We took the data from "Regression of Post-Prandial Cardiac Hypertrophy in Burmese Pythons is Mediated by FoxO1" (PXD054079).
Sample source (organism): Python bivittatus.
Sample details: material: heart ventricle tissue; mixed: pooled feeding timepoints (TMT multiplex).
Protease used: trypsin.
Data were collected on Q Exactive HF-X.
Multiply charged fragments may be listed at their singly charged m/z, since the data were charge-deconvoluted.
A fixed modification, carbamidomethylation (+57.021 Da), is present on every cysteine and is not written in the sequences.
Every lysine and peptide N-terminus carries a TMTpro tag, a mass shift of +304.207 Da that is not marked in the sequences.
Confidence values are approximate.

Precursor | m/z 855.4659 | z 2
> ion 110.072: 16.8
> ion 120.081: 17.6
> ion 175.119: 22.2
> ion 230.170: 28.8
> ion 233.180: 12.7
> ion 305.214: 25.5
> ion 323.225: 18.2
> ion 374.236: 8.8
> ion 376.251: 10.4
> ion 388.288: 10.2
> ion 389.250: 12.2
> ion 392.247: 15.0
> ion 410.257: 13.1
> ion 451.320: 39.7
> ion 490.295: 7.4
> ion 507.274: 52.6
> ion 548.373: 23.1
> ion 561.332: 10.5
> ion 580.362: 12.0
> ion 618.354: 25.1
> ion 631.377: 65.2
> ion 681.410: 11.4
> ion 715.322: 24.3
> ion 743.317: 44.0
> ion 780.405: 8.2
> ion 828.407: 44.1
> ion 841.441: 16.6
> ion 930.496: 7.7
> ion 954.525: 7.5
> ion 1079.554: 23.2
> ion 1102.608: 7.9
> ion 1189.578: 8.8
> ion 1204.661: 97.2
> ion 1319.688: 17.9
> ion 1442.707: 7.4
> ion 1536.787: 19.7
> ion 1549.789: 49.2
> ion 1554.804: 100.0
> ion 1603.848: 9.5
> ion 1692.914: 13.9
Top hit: SN(+0.98)TATLADIEITR
Assignment confidence: 99%
Modified residues: deamidation on N2; Elemental formula: C66[13C]7H125N17[15N]2O27; Monoisotopic mass: 1708.9168 Da; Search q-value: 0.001; Protein: Apolipoprotein B-100 (APOB, A0A9F3QUS3); Order taken from the database: A4-T5, L6-D8, I9-E10, I11-T12
Fragment annotation:
> ion 110.072: 16.8 ?
> ion 120.081: 17.6 ?
> ion 175.119: 22.2 y1
> ion 230.170: 28.8 ?
> ion 233.180: 12.7 ?
> ion 305.214: 25.5 whole tag
> ion 323.225: 18.2 ?
> ion 374.236: 8.8 ?
> ion 376.251: 10.4 ?
> ion 388.288: 10.2 ?
> ion 389.250: 12.2 y3
> ion 392.247: 15.0 b1
> ion 410.257: 13.1 ?
> ion 451.320: 39.7 ?
> ion 490.295: 7.4 ?
> ion 507.274: 52.6 b2
> ion 548.373: 23.1 ?
> ion 561.332: 10.5 ?
> ion 580.362: 12.0 ?
> ion 618.354: 25.1 ?
> ion 631.377: 65.2 y5
> ion 681.410: 11.4 ?
> ion 715.322: 24.3 ?
> ion 743.317: 44.0 ?
> ion 780.405: 8.2 b5
> ion 828.407: 44.1 ?
> ion 841.441: 16.6 ?
> ion 930.496: 7.7 ?
> ion 954.525: 7.5 ?
> ion 1079.554: 23.2 b8
> ion 1102.608: 7.9 y10
> ion 1189.578: 8.8 ?
> ion 1204.661: 97.2 ?
> ion 1319.688: 17.9 ?
> ion 1442.707: 7.4 ?
> ion 1536.787: 19.7 ?
> ion 1549.789: 49.2 ?
> ion 1554.804: 100.0 ?
> ion 1603.848: 9.5 ?
> ion 1692.914: 13.9 ?